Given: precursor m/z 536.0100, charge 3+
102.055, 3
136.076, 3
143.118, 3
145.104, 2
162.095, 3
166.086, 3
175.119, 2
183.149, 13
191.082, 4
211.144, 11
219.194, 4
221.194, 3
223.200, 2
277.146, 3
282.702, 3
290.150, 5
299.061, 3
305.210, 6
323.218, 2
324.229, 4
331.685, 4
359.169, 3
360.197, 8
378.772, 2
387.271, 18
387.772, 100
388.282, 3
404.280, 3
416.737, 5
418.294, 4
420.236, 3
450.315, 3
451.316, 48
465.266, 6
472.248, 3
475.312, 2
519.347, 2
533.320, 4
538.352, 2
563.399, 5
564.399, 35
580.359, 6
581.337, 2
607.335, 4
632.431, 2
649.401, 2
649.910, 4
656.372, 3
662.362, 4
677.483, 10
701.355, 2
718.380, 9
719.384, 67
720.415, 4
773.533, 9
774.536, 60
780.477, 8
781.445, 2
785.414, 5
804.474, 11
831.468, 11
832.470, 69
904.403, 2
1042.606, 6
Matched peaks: y1 = 451.32 | y2 = 564.40 | y2^2+ = 282.70 | y3 = 677.48 | y4 = 774.54 | y4^2+ = 387.77 | b1 = 420.24 | b2 = 533.32 | b3 = 662.36 | b4 = 719.38 | b5 = 832.47 | b7 = 1042.61 | a5 = 804.47 | internal IP-CO = 183.15 | internal IP = 211.14 | internal IPL = 324.23 | immonium E = 102.06 | intact tag = 305.21
Rank 1: (+304.21)-DLEGIPLLK(+304.21) (confidence 90%)
Mods: an iTRAQ 8-plex tag on the N-terminus and an iTRAQ 8-plex tag on K9; Molecular formula: C60[13C]14H128N16[15N]2O20; Precursor mass error: +7.4 ppm; Share of listed intensity explained: 71%; From protein: Protein-serine/threonine kinase (PHATRDRAFT_50961, B7G0X2); Position in protein: 41-49; Taxon: Phaeodactylum tricornutum

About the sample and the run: The sample analysed here came from Phaeodactylum tricornutum. The sample: material: cells. Digestion: trypsin. Instrument = LTQ Orbitrap Velos.